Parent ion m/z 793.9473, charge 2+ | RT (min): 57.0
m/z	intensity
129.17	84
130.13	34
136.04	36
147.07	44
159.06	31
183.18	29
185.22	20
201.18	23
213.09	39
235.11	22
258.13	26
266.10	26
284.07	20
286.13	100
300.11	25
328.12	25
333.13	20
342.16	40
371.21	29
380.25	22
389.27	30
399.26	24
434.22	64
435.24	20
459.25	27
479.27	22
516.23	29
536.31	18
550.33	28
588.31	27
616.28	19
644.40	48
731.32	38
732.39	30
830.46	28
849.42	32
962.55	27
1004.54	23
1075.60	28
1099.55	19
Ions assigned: 129.17 -> y1-H2O, 147.07 -> y1, 258.13 -> a3 or y2-H2O, 286.13 -> b3, 371.21 -> a4 or y3-H2O, 389.27 -> y3, 399.26 -> b4, 434.22 -> y7++, 550.33 -> b10++, 849.42 -> b8, 962.55 -> b9, 1004.54 -> y8, 1075.60 -> y9, 1099.55 -> b10
Proposed peptide: VADILAHEIHVLEK
Estimated confidence: secure
Also possible: none
Formula: C72H119N19O21
Mass error: -1.7 ppm
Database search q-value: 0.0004
Protein match: Serum paraoxonase/arylesterase 2 (PON2, Q15165)
Location: 236-249
Species: Homo sapiens
Specificity: one end was not made by the enzyme
Order not shown by the fragments: V1-D3, L12-E13

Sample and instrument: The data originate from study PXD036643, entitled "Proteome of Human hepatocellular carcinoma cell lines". The material is from Homo sapiens. The digestion used trypsin. Measured on Q Exactive HF (HCD). Fragment tolerance: 0.5 m/z.